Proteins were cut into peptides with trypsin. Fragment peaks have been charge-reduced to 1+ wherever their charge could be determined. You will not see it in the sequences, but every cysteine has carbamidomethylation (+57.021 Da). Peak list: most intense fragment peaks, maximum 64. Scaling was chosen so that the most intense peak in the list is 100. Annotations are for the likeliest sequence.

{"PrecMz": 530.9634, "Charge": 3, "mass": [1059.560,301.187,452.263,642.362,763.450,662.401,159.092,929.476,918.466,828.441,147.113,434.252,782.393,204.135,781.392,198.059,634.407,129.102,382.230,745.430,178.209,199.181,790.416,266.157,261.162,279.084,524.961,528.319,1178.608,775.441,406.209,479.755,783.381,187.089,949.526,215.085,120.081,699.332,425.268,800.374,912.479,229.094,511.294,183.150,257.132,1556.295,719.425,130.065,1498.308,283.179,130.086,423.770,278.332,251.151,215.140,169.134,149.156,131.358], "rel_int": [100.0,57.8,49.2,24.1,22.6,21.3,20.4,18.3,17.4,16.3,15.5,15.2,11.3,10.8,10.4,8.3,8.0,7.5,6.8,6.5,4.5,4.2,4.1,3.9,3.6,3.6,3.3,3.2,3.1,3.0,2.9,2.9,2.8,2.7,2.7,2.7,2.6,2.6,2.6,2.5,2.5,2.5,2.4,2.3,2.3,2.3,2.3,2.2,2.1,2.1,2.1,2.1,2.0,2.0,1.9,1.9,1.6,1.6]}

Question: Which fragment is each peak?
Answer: 147.113 y1 +K, 204.135 y2 +G, 301.187 y3 +P, 528.319 y5 +NL, 642.362 y6 +N, 828.441 y7 +W, 929.476 y8 +T, 452.263 b4, 662.401 b6 +PL, 763.450 b7 +T, 382.230 b7^2, 949.526 b8 +W, 129.102 y1-H2O, 130.086 y1-NH3, 283.179 y3-H2O, 511.294 y5-NH3, 406.209 y7-NH3^2, 434.252 b4-H2O, 266.157 b5-H2O^2, 745.430 b7-H2O, 634.407 a6, 524.961 parent-H2O^3, 215.140 LT internal, 229.094 NN internal, 159.092 immonium W

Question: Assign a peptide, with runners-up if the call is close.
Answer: RPPTPLTWNNLPGK
Estimated confidence: confident

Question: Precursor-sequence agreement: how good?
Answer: Against the calculated m/z of 530.9632, the error is +0.4 ppm.

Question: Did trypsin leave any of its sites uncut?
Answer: Missed sites: 0.

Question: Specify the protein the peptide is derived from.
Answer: SUMO-activating enzyme subunit (LOC113497701, A0A7E5VY37, Trichoplusia ni), residues 278 to 291.

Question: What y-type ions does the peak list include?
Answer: y1, y2, y3, y5, y6, y7 and y8.